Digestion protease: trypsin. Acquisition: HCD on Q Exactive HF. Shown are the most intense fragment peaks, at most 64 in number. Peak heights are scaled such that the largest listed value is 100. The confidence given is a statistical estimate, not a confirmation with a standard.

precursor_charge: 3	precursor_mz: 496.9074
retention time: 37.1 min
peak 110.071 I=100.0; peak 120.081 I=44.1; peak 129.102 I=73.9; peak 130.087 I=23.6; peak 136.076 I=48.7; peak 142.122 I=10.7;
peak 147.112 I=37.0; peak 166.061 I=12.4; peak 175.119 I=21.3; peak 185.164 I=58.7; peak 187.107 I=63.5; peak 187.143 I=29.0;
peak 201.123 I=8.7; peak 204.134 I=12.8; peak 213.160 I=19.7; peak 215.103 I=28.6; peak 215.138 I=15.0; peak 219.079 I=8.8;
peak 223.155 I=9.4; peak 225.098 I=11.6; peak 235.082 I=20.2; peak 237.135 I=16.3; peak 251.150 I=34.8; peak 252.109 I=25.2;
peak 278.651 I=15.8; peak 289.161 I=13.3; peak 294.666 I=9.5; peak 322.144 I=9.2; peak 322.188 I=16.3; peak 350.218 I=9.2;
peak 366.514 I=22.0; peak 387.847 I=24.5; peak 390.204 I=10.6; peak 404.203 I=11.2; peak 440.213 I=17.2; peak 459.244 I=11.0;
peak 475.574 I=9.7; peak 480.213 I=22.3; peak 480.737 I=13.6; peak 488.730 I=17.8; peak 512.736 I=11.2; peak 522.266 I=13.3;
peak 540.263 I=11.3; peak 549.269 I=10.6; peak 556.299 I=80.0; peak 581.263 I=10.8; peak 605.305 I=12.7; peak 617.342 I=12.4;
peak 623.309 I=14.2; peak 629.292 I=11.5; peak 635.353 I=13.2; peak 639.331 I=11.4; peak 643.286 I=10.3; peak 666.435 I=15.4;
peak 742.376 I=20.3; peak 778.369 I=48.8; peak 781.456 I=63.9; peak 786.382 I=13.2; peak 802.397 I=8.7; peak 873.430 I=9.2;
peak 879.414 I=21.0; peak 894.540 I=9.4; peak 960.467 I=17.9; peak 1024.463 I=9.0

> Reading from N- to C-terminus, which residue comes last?
Residue: arginine (R).

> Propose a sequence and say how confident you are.
DVLHSAYM[Oxidation]PHFR
Estimated confidence: secure

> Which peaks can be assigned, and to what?
110.071 (immonium H); 120.081 (immonium F); 136.076 (immonium Y); 175.119 (y1); 187.107 (a2); 215.103 (b2); 278.651 (y4^2+); 322.188 (y2); 350.218 (internal-VLH); 387.847 (y9^3+); 459.244 (y3); 475.574 (parent-64^3+); 480.737 (y8-64^2+); 512.736 (y8^2+); 549.269 (y9-64^2+); 556.299 (y4); 581.263 (y9^2+); 605.305 (b6-18); 623.309 (b6); 629.292 (y10-17^2+); 639.331 (y5-64); 786.382 (b7); 802.397 (y6-64); 873.430 (y7-64); 960.467 (y8-64); 1024.463 (y8)